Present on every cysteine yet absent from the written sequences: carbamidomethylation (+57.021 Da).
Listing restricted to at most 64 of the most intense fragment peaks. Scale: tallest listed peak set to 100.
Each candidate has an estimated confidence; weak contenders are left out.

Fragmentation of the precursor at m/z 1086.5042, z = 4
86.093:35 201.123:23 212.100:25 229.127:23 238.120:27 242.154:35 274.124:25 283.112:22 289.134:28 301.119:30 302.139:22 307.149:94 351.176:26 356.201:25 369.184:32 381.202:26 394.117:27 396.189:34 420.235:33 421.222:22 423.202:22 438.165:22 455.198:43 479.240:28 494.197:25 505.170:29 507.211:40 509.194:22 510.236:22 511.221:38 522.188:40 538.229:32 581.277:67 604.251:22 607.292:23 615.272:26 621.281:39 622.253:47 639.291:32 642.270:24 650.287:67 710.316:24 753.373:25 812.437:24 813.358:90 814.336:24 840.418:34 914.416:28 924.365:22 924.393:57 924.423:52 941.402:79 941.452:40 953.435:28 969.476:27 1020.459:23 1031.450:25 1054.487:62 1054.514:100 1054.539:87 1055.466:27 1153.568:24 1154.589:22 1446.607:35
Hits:
#1 ENGLNAGLAFPTGCSLNNCAAHYTPNAGDTTVLQYDDICK (confidence 0.90)
Mods: only the fixed ones
Explained intensity: 44%
Backbone bonds with an ion: 10 of 39
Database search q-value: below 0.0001
Protein match: Methionine aminopeptidase 2 (METAP2, P50579)
Location: 210-249
Organism: Homo sapiens
Neutral mass: 4341.988 Da
Order not shown by the fragments: E1-G3, L4-A9, F10-L16, N17-T31, C39-K40
Assigned peaks:
86.093 35 ?
201.123 23 ?
212.100 25 ?
229.127 23 ?
238.120 27 ?
242.154 35 int(AGL)
274.124 25 ?
283.112 22 b3-H2O
289.134 28 y2-H2O
301.119 30 b3
302.139 22 ?
307.149 94 y2
351.176 26 ?
356.201 25 ?
369.184 32 ?
381.202 26 ?
394.117 27 ?
396.189 34 b4-H2O
420.235 33 y3
421.222 22 ?
423.202 22 ?
438.165 22 ?
455.198 43 int(PNAGD)
479.240 28 ?
494.197 25 ?
505.170 29 ?
507.211 40 int(YDDI)
509.194 22 ?
510.236 22 b5-H2O
511.221 38 b5-NH3
522.188 40 int(QYDD)
538.229 32 ?
581.277 67 b6-H2O
604.251 22 ?
607.292 23 ?
615.272 26 ?
621.281 39 ?
622.253 47 ?
639.291 32 b7-NH3
642.270 24 ?
650.287 67 y5
710.316 24 ?
753.373 25 ?
812.437 24 a9
813.358 90 y6
814.336 24 ?
840.418 34 b9
914.416 28 y24+++
924.365 22 y7-NH3
924.393 57 ?
924.423 52 ?
941.402 79 y7
941.452 40 ?
953.435 28 ?
969.476 27 b10-H2O
1020.459 23 ?
1031.450 25 ?
1054.487 62 y8
1054.514 100 ?
1054.539 87 ?
1055.466 27 ?
1153.568 24 y9
1154.589 22 ?
1446.607 35 ?

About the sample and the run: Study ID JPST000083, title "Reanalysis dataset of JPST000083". The material is from Homo sapiens. Deep proteome profiling of a human induced pluripotent stem cell line by single-shot LC-MS/MS on a two-meter monolithic silica C18 capillary column without prefractionation. there are no experimental groups. Cleaved with trypsin. These spectra were measured on TripleTOF 5600.